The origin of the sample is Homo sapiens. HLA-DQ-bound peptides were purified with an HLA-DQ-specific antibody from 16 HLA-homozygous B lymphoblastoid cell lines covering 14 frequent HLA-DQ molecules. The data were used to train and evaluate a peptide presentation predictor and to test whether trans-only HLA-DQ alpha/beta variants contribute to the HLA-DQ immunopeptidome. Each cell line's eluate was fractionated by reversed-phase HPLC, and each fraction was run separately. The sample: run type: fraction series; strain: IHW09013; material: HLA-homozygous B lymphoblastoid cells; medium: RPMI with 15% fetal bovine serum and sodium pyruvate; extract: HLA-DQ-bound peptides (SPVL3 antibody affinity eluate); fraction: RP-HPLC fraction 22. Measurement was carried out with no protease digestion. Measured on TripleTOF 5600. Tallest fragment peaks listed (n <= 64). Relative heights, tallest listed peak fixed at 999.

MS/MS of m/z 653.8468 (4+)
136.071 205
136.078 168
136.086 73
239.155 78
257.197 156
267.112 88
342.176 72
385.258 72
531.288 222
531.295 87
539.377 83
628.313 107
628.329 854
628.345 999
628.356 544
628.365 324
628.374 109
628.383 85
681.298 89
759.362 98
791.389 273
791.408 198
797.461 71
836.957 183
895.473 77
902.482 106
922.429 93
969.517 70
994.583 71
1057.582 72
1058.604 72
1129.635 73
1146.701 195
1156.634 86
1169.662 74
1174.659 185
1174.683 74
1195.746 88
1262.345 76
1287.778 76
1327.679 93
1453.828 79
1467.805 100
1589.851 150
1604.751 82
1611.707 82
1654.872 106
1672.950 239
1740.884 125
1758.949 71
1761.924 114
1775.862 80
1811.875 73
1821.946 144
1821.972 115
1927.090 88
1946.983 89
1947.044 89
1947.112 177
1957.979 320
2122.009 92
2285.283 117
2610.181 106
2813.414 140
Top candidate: IRKDLYANTVLSGGTTMYPGIADR (fairly high)
Elemental formula: C114H186N32O36S
Monoisotopic mass: 2611.3428 Da
Intensity explained: 31%
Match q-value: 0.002
Measured neutral mass: 2611.358 Da
Assigned peaks:
136.071 205 n/a
136.078 168 imm(Y)
136.086 73 n/a
239.155 78 n/a
257.197 156 n/a
267.112 88 n/a
342.176 72 n/a
385.258 72 n/a
531.288 222 y(5)
531.295 87 n/a
539.377 83 n/a
628.313 107 n/a
628.329 854 n/a
628.345 999 y(6)
628.356 544 n/a
628.365 324 n/a
628.374 109 n/a
628.383 85 n/a
681.298 89 n/a
759.362 98 n/a
791.389 273 n/a
791.408 198 y(7)
797.461 71 n/a
836.957 183 b(16)-H2O^2
895.473 77 n/a
902.482 106 b(17)-H2O^2
922.429 93 y(8)
969.517 70 n/a
994.583 71 n/a
1057.582 72 b(9)-H2O
1058.604 72 n/a
1129.635 73 n/a
1146.701 195 n/a
1156.634 86 b(10)-H2O
1169.662 74 n/a
1174.659 185 b(10)
1174.683 74 n/a
1195.746 88 n/a
1262.345 76 n/a
1287.778 76 b(11)
1327.679 93 n/a
1453.828 79 n/a
1467.805 100 n/a
1589.851 150 b(15)
1604.751 82 n/a
1611.707 82 n/a
1654.872 106 n/a
1672.950 239 b(16)-H2O
1740.884 125 n/a
1758.949 71 n/a
1761.924 114 n/a
1775.862 80 n/a
1811.875 73 n/a
1821.946 144 b(17)
1821.972 115 n/a
1927.090 88 n/a
1946.983 89 n/a
1947.044 89 n/a
1947.112 177 n/a
1957.979 320 n/a
2122.009 92 b(20)-NH3
2285.283 117 n/a
2610.181 106 n/a
2813.414 140 n/a